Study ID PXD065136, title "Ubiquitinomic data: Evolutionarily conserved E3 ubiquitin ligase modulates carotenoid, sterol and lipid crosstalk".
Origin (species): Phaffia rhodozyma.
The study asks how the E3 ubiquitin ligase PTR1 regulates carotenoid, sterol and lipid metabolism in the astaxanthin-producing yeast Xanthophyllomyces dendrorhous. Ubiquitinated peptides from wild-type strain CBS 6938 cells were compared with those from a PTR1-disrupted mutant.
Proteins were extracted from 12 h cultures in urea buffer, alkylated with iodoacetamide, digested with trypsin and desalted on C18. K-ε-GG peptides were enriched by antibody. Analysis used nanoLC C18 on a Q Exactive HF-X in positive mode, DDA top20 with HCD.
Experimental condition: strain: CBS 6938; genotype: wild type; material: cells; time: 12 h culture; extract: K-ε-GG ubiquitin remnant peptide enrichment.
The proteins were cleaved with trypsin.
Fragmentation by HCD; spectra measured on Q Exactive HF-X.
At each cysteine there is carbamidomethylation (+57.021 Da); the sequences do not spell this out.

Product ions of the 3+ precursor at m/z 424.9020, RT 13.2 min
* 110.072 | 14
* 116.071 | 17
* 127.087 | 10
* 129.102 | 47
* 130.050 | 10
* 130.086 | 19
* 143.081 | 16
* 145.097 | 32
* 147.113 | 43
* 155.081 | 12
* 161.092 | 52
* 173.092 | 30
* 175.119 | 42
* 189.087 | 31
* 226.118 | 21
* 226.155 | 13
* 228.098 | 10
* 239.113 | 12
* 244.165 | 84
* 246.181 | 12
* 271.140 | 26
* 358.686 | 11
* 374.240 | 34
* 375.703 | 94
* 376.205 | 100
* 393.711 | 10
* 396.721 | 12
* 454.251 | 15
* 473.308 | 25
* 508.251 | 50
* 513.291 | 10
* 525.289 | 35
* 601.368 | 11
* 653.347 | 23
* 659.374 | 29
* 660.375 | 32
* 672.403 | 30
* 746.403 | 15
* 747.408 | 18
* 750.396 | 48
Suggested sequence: ATEGK(gg)AQVGAVK
Assignment confidence: 0.99
Elemental formula: C53H93N17O19
Mass error: +0.6 ppm
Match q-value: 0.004
From protein: ATP synthase subunit beta (A0A0F7ST58)
Protein positions: 62-73
Protein's organism: Phaffia rhodozyma
Observed mass: 1271.684 Da
Specificity: one end was not made by the enzyme
Matched peaks:
y1	147.113
y2	246.181
y4	374.240
y5	473.308
y6	601.368
y7	672.403
b2	173.092
y1-18	129.102
y1-17	130.086
b2-18	155.081
a2	145.097